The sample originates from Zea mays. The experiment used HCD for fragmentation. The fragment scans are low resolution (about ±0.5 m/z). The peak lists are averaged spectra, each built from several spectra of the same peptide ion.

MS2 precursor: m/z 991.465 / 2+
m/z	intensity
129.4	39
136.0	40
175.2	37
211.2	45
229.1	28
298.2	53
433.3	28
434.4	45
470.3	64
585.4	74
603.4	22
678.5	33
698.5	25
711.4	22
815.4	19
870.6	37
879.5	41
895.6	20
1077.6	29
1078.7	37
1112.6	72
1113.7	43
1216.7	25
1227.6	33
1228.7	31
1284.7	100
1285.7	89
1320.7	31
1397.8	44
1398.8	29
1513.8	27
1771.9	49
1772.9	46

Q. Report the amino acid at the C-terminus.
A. K (lysine).

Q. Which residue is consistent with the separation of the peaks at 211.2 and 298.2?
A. Observed difference: 87.0. Matching residue: serine (S). Residue mass: 87.0.

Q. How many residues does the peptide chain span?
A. Residue count: 19.

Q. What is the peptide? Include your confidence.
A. PISGDDLGDSFSLDESTVK
Confidence in the match: 99%

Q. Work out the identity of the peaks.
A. 1284.7 is y12+, 1285.7 is y12+ M+1, 585.4 is b6+, 1112.6 is y10+, 470.3 is b5+, 298.2 is b3+, 1771.9 is y17+, 1772.9 is y17+ M+1, 211.2 is b2+, 434.4 is y4+, 1397.8 is y13+, 1113.7 is y10+ M+1, 870.6 is b9+, 678.5 is y6+, 1227.6 is y11+, 1228.7 is y11+ M+1, 1398.8 is y13+ M+1, 698.5 is b7+

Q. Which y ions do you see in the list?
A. y4, y6, y10, y11, y12, y13 and y17.

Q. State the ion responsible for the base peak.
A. m/z 1284.7 is due to y12+, that is, the last 12 residues (GDSFSLDESTVK), charge 1+.

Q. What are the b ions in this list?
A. b2, b3, b5, b6, b7 and b9.